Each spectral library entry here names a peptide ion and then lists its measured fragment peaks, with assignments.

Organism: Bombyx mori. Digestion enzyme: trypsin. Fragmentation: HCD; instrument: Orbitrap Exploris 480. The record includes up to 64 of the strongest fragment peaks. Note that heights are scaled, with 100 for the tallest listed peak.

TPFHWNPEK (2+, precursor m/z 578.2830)
(129.1025,82) "y(1)-H2O"
(130.0674,10)
(130.0866,63) "y(1)-NH3"
(136.0762,18)
(147.1132,98) "y(1)"
(155.0814,12)
(156.0772,16)
(166.0617,22)
(171.1132,57) "a(2)"
(175.1192,18)
(187.0715,15)
(199.1082,62) "b(2)"
(204.1348,44)
(217.1345,23)
(227.1031,38) "internal PE"
(233.1655,22)
(234.1242,11)
(251.1510,36)
(253.0935,17)
(257.1394,10) "internal FH-CO"
(258.1093,33)
(258.1456,21) "y(2)-H2O"
(261.1602,29)
(262.1614,32)
(276.1564,18) "y(2)"
(285.1351,30) "internal FH"
(317.2191,44)
(324.1475,14) "internal HW"
(328.1664,16) "b(3)-H2O"
(341.6592,10)
(346.1767,12) "b(3)"
(366.1786,31)
(371.1936,10)
(373.2091,100) "y(3)"
(382.1881,18) "internal PFH"
(392.1833,25) "b(6)++"
(405.6996,50) "y(6)++"
(420.1773,19)
(438.1892,29) "internal HWN"
(440.7101,12) "b(7)++"
(455.2429,14) "a(4)"
(465.1655,13)
(470.2253,12) "y(4)-NH3"
(471.2154,13) "internal FHW"
(479.2337,25) "y(7)++"
(483.2358,24) "b(4)"
(484.2256,10)
(487.2521,43) "y(4)"
(527.7603,55) "y(8)++"
(556.2707,12)
(569.2761,11) "precursor-H2O++"
(585.2574,22) "internal FHWN"
(669.3152,15) "b(5)"
(671.2895,15)
(673.3319,62) "y(5)"
(682.3086,23) "internal PFHWN"
(738.3410,11)
(739.3355,14)
(765.3474,16) "b(6)-H2O"
(766.3362,11) "b(6)-NH3"
(783.3596,79) "b(6)"
(810.3917,74) "y(6)"
(957.4610,48) "y(7)"
(1009.4535,11) "b(8)"
Estimated probability: 0.99

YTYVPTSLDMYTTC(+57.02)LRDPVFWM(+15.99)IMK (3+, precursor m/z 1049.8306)
(230.0818,8)
(235.1447,31) "internal YV-CO"
(237.1240,30) "a(2)"
(247.1083,56) "b(2)-H2O"
(263.1400,5) "internal YV"
(265.1190,42) "b(2)"
(268.1297,9) "internal PTS-H2O"
(278.1540,13) "y(2)"
(286.1405,6) "internal PTS"
(364.1873,5) "internal TYV"
(365.1479,7)
(371.2323,4)
(381.2161,4)
(383.1589,4)
(391.2386,9) "y(3)"
(399.2268,3) "internal PTSL"
(410.1722,100) "b(3)-H2O"
(417.1950,3)
(428.1829,29) "b(3)"
(474.2765,7) "y(4)-CH4SO"
(496.2429,3)
(499.2570,14) "a(4)"
(514.2534,14) "internal PTSLD"
(527.2505,6) "b(4)"
(538.2744,7) "y(4)"
(645.2951,4) "internal PTSLDM"
(660.3559,5) "y(5)-CH4SO"
(724.3533,6) "y(5)"
(807.4232,5) "y(6)-CH4SO"
(808.3575,3)
(871.4241,5) "y(6)"
(875.4265,3)
(876.4170,3)
(949.4475,4)
(1003.5479,8) "y(8)-CH4SO"
(1022.5018,4)
(1042.4807,3)
(1054.5090,5)
(1067.5428,10) "y(8)"
(1080.0190,3) "y(17)-CH4SO++"
(1084.0088,4)
(1112.0209,4) "y(17)++"
(1116.0168,4)
(1180.0770,4) "y(19)-CH4SO++"
(1212.0710,4) "y(19)++"
(1212.5712,7) "b(20)++"
(1230.5891,3) "y(20)-CH4SO++"
(1262.5974,4) "y(20)++"
(1270.6176,4)
(1279.1222,33) "y(21)-CH4SO++"
(1302.6166,5) "y(21)-NH3++"
(1303.5947,3)
(1311.1232,31) "y(21)++"
(1329.2017,3)
(1329.6544,3)
(1439.6725,4)
(1554.6957,16)
(1749.9159,3)
(1750.8462,9)
(1752.8086,4)
(1813.8938,3) "y(14)"
(1897.8956,7)
(2084.0151,3)
(2084.9731,4)
Estimated probability: 0.99

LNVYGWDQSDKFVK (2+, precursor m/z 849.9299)
(159.0924,9) "immonium W"
(175.1198,7)
(183.1136,9)
(186.1241,8) "internal NV-CO"
(200.1394,9) "a(2)"
(204.1345,5)
(211.1081,10) "b(2)-NH3"
(214.1191,6) "internal NV"
(219.1499,4)
(228.1349,100) "b(2)"
(232.1409,34)
(235.1446,6)
(246.1825,5) "y(2)"
(260.1979,3)
(282.1817,5)
(301.1274,3)
(310.1774,4) "b(3)-NH3"
(317.2200,6)
(327.2045,29) "b(3)"
(330.1414,3)
(341.1242,3)
(347.1694,4)
(361.2469,4)
(377.1427,11)
(388.2574,6)
(393.2514,5) "y(3)"
(445.2503,4)
(459.2158,5)
(490.2274,9)
(503.2780,4)
(521.3474,9) "y(4)"
(572.2971,5)
(574.2439,3)
(577.2998,3)
(590.3152,3)
(605.3051,5) "y(10)++"
(623.2675,8)
(632.3347,3)
(636.3853,3)
(686.8320,12) "y(11)++"
(705.3660,3)
(723.4060,6) "y(6)"
(736.3678,6) "y(12)++"
(785.4720,4)
(786.4504,7)
(793.3828,4) "y(13)++"
(805.4197,3)
(820.3906,3)
(831.4960,3)
(832.4064,4)
(833.4609,3) "y(7)-H2O"
(834.4410,4) "y(7)-NH3"
(964.4178,7)
(966.4916,17) "y(8)"
(995.4149,3)
(998.4727,3)
(1063.4900,7) "b(9)"
(1127.4819,5)
(1142.4796,3)
(1152.5725,11) "y(9)"
(1209.5940,38) "y(10)"
(1226.5505,8)
(1372.6578,31) "y(11)"
(1471.7242,7) "y(12)"
Estimated probability: 0.99

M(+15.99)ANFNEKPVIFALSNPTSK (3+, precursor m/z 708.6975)
(155.0820,44)
(157.0969,14)
(157.1339,17)
(159.0930,32) "y(3)-H2O++"
(167.0814,17)
(169.1341,56)
(173.1289,17)
(175.1196,52)
(183.1496,14)
(185.0923,14)
(187.1082,16)
(191.0854,78) "a(2)"
(191.1180,16)
(197.1289,42)
(199.1085,28)
(199.1811,24)
(201.1238,18)
(219.0814,70) "b(2)"
(227.1029,37)
(233.1649,14)
(234.1481,20) "y(2)"
(240.1351,21)
(262.0876,81)
(262.1203,19)
(284.1625,39)
(292.1070,15)
(302.1010,30)
(310.2136,16) "internal PVI"
(333.1219,22) "b(3)"
(414.2373,18) "y(4)-H2O"
(432.2469,89) "y(4)"
(480.1944,14) "b(4)"
(513.7726,29)
(515.3254,27)
(521.2935,24)
(546.2922,27) "y(5)"
(554.3060,15)
(633.3223,82) "y(6)"
(667.2950,13)
(691.3715,32)
(699.8101,13)
(701.3792,30)
(723.2689,17) "b(6)"
(740.4362,66)
(746.4062,79) "y(7)"
(783.4002,15)
(800.4468,21)
(812.4284,14)
(817.4444,76) "y(8)"
(846.3871,23)
(877.9100,19)
(930.4758,21)
(945.5049,19)
(946.4697,19)
(964.5126,100) "y(9)"
(1017.5034,35)
(1026.5399,62)
(1041.5769,78)
(1047.5004,16) "b(9)"
(1075.5068,18)
(1077.5985,37) "y(10)"
(1105.4969,14)
(1273.7191,53) "y(12)"
(1318.6093,16)
Estimated probability: 0.99

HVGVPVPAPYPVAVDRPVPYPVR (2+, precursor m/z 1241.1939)
(175.1194,59) "y(1)"
(197.1291,6) "internal VP"
(209.1403,22) "a(2)"
(237.1352,37) "b(2)"
(276.1454,8) "b(3)-H2O"
(294.1542,20) "b(3)"
(365.2310,28) "a(4)"
(371.2403,7) "y(3)"
(393.2256,77) "b(4)"
(490.2780,10) "b(5)"
(561.3490,11) "a(6)"
(589.3478,32) "b(6)"
(619.2349,9)
(631.3623,7) "y(5)"
(757.4396,13) "b(8)"
(766.3080,5)
(827.4824,22) "y(7)"
(863.4763,6)
(910.4634,5)
(939.0139,5)
(947.0292,7) "y(17)++"
(947.5269,21)
(966.5629,8) "y(8)-NH3"
(978.4738,11)
(983.5816,76) "y(8)"
(1037.0790,6)
(1045.1206,9)
(1045.5914,46)
(1107.5906,5)
(1123.6367,30)
(1126.5756,31)
(1163.6477,19) "y(22)-H2O++"
(1173.1660,13)
(1211.6893,9)
(1220.6821,15)
(1223.6217,11)
(1224.1801,28)
(1224.6376,35)
(1225.5833,6)
(1232.6890,22) "precursor-NH3++"
(1233.1842,100)
(1234.6559,6)
(1243.2384,19)
(1465.8514,6)
(1498.8094,31) "b(15)"
(1499.8132,61)
(1655.9387,7)
(1707.9319,5) "y(15)-NH3"
(1708.9197,8)
(1725.9646,10)
(1737.9519,8)
(1852.0444,8)
(1853.0088,6)
(1876.0201,9) "y(17)-NH3"
(1877.0302,23)
(1893.0608,6) "y(17)"
(1894.0482,29)
(1934.0686,11)
(2048.1968,6)
(2072.1584,8) "y(19)-NH3"
(2073.1406,27)
(2090.1711,32)
(2280.2683,6)
(2308.2686,11)
Estimated probability: 0.99

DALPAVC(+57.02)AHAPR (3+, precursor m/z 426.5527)
(133.0433,8) "immonium C(cam)"
(136.0761,15)
(138.0666,5)
(141.0663,10)
(141.1026,71) "internal PA-CO"
(143.1183,18) "internal AV-CO"
(147.1133,22)
(157.1341,5)
(158.0928,6) "y(1)-NH3"
(159.0769,80) "a(2)"
(159.1115,5)
(169.0976,100) "internal PA"
(171.1134,6) "internal AV"
(175.1195,45) "y(1)"
(178.1344,6)
(183.1495,5)
(187.0719,71) "b(2)"
(187.1434,4)
(202.0827,9)
(209.1045,7) "internal AH"
(223.1123,7)
(223.1560,40)
(240.6380,8) "y(4)++"
(251.1508,26)
(255.1444,8) "y(2)-NH3"
(268.1662,20) "internal PAV"
(272.1726,31) "y(2)"
(291.6718,6)
(300.1560,6) "b(3)"
(314.0982,5)
(326.8371,34) "y(9)+++"
(331.1456,5) "internal AVC(+57.02)"
(343.2101,32) "y(3)"
(355.2466,9)
(356.1721,27) "y(6)++"
(361.1990,7)
(369.1313,6)
(405.7068,31) "y(7)++"
(417.7261,6)
(428.1979,6) "internal PAVC(+57.02)"
(440.1664,6)
(441.2263,35) "y(8)++"
(472.3251,8)
(480.2693,35) "y(4)"
(489.7522,56) "y(9)++"
(537.2877,8)
(539.2408,9)
(551.3062,43) "y(5)"
(583.3727,6)
(600.3856,37)
(606.2587,5)
(608.2972,5)
(610.2744,5)
(636.2936,7) "internal PAVC(+57.02)AH"
(667.3406,5)
(694.3112,5) "y(6)-NH3"
(707.3321,5)
(711.3372,98) "y(6)"
(713.4705,25)
(714.4725,34)
(720.3822,8)
(724.3505,5)
(810.4064,63) "y(7)"
(881.4440,54) "y(8)"
Estimated probability: 0.99